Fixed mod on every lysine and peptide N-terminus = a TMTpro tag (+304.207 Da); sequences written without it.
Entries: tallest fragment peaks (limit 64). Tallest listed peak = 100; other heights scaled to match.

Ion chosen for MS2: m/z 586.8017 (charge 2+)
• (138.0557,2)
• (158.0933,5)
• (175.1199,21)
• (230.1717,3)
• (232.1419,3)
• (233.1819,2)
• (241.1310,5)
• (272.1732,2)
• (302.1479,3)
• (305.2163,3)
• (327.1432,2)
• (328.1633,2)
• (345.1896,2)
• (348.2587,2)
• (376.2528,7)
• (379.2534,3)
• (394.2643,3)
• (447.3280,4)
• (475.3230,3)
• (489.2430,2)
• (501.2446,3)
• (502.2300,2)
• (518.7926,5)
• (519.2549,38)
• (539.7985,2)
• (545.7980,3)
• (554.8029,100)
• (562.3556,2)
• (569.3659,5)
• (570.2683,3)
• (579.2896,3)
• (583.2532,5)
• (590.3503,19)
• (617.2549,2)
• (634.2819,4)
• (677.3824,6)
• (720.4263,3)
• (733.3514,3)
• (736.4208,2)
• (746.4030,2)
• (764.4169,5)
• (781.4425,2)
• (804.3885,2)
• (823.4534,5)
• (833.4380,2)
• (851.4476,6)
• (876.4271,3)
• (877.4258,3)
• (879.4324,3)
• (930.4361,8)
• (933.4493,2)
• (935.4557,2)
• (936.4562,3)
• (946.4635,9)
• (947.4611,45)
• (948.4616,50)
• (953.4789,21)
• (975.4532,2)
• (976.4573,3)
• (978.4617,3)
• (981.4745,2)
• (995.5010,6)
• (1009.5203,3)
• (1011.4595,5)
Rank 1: AVDSSSM(+15.99)R
Match confidence: high, 99%
Modifications: oxidation on M7 | Monoisotopic mass: 1171.5828 Da | Mass error: +5.2 ppm | Intensity explained: 51% | Bonds covered: 7 of 7 | Protein: Transcription elongation regulator 1 (Tcerg1, Q8CGF7) | Residues: 831-838 | Neutral mass: 1171.589 Da | Order not fixed by the main ion series: none
Ion assignments:
- parent-64^2+, 554.8029
- y5-64, 519.2549
- y1, 175.1199
- b3, 590.3503
- b1, 376.2528
- b6, 851.4476
- b4, 677.3824
- y5, 583.2532
- b5, 764.4169
- y1-17, 158.0933
- a6, 823.4534
- a2, 447.3280
- y6-64, 634.2819
- whole tag, 305.2163
- b2, 475.3230
- y7-64, 733.3514
- b5-18, 746.4030
- b6-18, 833.4380
- a5, 736.4208
- y3-64, 345.1896
- a1, 348.2587
- a3, 562.3556

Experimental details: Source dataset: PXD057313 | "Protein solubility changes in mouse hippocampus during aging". Sample from Mus musculus. Experimental condition: run type: fraction series; material: hippocampus; fraction: 27. The sample was digested using trypsin. Precursors were fragmented using HCD; instrument: Orbitrap Exploris 480.